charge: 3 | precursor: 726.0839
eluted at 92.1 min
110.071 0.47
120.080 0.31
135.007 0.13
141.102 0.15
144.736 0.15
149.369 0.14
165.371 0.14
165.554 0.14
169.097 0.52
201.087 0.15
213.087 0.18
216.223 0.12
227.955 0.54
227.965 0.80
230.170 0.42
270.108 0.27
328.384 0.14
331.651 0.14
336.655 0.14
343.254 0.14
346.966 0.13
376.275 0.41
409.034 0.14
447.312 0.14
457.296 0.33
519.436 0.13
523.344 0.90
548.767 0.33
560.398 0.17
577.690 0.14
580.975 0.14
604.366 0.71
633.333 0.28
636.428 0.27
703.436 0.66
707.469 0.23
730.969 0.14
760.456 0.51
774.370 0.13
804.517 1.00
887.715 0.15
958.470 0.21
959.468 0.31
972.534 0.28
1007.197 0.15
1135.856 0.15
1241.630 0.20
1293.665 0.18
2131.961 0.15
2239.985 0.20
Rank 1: (+229.16)-INFVGPDAESLPAIFK(+229.16) (prob. 0.99)
Monoisotopic mass: 2175.2345 Da; Mass error: -2.1 ppm; Matched intensity: 54%; Cleavages seen: 11 of 15; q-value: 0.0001; From protein: Phosphoinositide 3-kinase (Pi3K68D, Q9VTN5); Location: 1312-1327; Taxon: Drosophila melanogaster; Precursor neutral mass: 2175.230 Da
Assignments:
immonium F 120.080
int. PA-CO 141.102
int. PA 169.097
int. AE 201.087
int. PD 213.087
whole tag 230.170
int. GPD 270.108
b1 343.254
y1 376.275
b2 457.296
y2 523.344
b3 604.366
y3 636.428
b4 703.436
y4 707.469
b5 760.456
y5 804.517
b7 972.534
b10-H2O 1241.630

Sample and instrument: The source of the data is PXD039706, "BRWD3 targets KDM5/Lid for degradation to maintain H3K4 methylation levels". Biological source: Drosophila melanogaster. Experimental condition: material: embryos; time: 18-24 h after egg laying; extract: anti-HA immunoprecipitation; mixed conditions: BRWD3-HA IP and Oregon-R control IP, 3 replicates each. Digestion protease: trypsin. Fragmentation: HCD; instrument: Orbitrap Fusion.